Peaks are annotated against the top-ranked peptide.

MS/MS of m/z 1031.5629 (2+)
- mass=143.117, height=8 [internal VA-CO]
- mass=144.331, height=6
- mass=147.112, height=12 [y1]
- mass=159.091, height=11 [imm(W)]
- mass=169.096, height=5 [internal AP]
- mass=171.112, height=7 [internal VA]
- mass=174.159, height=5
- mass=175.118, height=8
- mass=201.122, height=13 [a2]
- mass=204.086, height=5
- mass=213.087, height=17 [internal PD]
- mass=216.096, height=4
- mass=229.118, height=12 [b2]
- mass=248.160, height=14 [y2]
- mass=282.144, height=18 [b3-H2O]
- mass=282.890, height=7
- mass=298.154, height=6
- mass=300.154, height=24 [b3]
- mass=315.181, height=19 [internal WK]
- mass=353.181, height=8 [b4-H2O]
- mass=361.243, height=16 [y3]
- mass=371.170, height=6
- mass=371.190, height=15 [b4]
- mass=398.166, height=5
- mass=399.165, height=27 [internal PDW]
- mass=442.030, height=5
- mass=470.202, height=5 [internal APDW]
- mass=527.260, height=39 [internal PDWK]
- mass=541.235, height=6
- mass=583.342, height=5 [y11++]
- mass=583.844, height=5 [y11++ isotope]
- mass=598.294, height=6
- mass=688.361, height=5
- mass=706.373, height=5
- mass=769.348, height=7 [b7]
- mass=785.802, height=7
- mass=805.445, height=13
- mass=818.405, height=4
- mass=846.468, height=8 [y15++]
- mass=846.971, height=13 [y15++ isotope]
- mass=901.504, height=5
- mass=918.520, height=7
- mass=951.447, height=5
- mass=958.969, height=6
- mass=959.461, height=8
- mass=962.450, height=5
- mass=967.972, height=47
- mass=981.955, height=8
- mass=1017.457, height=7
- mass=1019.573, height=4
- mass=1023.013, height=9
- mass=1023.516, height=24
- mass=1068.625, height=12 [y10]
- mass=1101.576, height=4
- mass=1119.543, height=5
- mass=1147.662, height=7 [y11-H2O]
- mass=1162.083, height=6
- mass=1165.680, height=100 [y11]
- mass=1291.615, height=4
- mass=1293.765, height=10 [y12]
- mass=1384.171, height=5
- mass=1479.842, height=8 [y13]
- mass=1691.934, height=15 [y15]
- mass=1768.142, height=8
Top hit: EVAAPDWKPPPEATLVLTK [very high]
Theoretical neutral mass: 2061.1146 Da; Precursor mass error: -1.6 ppm; Share of listed intensity explained: 63%; Cleavages seen: 10 of 18; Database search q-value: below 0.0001; Species: Sparus aurata; Residues the ladder does not order: E1-V2, P5-D6, P10-V16

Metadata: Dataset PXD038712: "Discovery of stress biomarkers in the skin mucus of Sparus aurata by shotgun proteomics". The sample was prepared from Sparus aurata. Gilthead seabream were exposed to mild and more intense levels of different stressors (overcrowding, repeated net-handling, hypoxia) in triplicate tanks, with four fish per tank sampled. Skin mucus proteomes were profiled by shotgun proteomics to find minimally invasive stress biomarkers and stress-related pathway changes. Conditions of this sample: material: skin mucus; treatment: hypoxia. Enzymatic digestion was performed using trypsin. Instrument of acquisition: Q Exactive.